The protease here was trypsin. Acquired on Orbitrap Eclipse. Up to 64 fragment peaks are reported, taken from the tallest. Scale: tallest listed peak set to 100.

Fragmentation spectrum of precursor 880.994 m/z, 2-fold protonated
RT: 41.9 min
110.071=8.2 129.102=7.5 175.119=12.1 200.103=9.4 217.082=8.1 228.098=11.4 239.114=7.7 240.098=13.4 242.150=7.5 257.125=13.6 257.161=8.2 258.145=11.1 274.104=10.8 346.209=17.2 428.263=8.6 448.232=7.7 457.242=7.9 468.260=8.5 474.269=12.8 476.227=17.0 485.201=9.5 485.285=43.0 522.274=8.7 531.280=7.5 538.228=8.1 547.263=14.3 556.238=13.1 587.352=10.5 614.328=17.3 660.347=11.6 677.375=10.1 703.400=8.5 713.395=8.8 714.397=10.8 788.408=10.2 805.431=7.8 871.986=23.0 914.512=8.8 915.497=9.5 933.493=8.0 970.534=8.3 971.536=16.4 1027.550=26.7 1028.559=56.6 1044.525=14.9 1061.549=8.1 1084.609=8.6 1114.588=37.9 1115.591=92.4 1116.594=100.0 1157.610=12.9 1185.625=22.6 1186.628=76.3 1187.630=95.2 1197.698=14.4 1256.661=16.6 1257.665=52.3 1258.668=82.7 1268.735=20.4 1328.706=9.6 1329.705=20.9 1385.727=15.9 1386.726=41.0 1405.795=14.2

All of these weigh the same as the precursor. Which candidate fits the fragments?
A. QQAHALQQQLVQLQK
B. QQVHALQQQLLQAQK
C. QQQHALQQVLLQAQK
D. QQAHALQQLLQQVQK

Answer: B

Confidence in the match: 0.99
Fragment matches: 110.07: Imm-H, 129.10: y(1)-H2O, 239.11: b(2)-H2O, 240.10: b(2)-NH3, 257.13: b(2), 257.16: y(2)-H2O, 258.15: y(2)-NH3, 346.21: y(3), 457.24: y(4)-NH3, 474.27: y(4), 476.23: b(4)-NH3, 522.27: b(9)-H2O++, 531.28: b(9)++, 547.26: b(5)-NH3, 587.35: y(5), 660.35: b(6)-NH3, 677.38: b(6), 703.40: y(12)++, 788.41: b(7)-NH3, 805.43: b(7), 871.99: parent-H2O++, 933.49: b(8), 1044.53: b(9)-NH3, 1061.55: b(9), 1084.61: y(9), 1157.61: b(10)-NH3, 1197.70: y(10), 1268.74: y(11), 1405.80: y(12)
Further peaks fit a co-eluting peptide: GTSEGAAASGGSLVEGPGVR (2+, m/z 879.93): 175.12: y(1), 428.26: y(4), 485.29: y(5), 614.33: y(6), 713.40: y(7), 970.53: y(10), 1027.55: y(11), 1114.59: y(12), 1185.63: y(13), 1256.66: y(14)